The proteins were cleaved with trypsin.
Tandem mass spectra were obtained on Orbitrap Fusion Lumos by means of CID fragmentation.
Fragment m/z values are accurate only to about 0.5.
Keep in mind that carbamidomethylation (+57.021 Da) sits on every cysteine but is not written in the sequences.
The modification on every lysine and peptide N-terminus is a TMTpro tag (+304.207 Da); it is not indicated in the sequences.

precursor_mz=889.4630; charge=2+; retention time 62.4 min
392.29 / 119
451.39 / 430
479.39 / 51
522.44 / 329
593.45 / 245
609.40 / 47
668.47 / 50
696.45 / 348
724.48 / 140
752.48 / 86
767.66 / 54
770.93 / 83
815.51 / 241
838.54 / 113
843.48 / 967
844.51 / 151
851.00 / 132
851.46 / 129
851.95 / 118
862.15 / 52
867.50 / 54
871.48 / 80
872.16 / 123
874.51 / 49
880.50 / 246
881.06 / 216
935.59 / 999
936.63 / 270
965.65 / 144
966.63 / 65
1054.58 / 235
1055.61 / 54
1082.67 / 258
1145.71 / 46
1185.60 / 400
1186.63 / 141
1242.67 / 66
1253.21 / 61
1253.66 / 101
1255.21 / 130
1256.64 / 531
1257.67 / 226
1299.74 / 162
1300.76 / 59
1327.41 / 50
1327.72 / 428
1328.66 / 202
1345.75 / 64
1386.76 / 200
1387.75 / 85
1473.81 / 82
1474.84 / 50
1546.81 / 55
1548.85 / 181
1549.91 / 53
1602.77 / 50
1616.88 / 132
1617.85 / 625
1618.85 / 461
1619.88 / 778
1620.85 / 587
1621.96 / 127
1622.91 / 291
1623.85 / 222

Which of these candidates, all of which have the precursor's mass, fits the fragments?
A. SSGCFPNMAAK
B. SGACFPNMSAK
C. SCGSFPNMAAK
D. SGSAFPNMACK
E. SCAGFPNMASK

Answer: A
b and y ions matched to peaks: 18 for A, 7 for B, 16 for C, 7 for D and 5 for E.

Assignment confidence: 0.99
What each peak is: y6 (935.59) | b5 (843.48) | b9 (1256.64) | y1 or a2 (451.39) | b10 (1327.72) | b8 (1185.60) | b4 (696.45) | y2 (522.44) | y6 iso1 (936.63) | y7 (1082.67) | prec-H2O++ (880.50) | y3 (593.45) | a5 (815.51) | b7 (1054.58) | b9 iso1 (1257.67) | b10 iso1 (1328.66) | y10 (1386.76) | y9 (1299.74) | b5 iso1 (844.51) | b8 iso1 (1186.63) | y4 (724.48) | b1 (392.29) | y5 (838.54) | y10 iso1 (1387.75) | y8 (1242.67) | y9 iso1 (1300.76) | b7 iso1 (1055.61) | b2 (479.39) | a4 (668.47)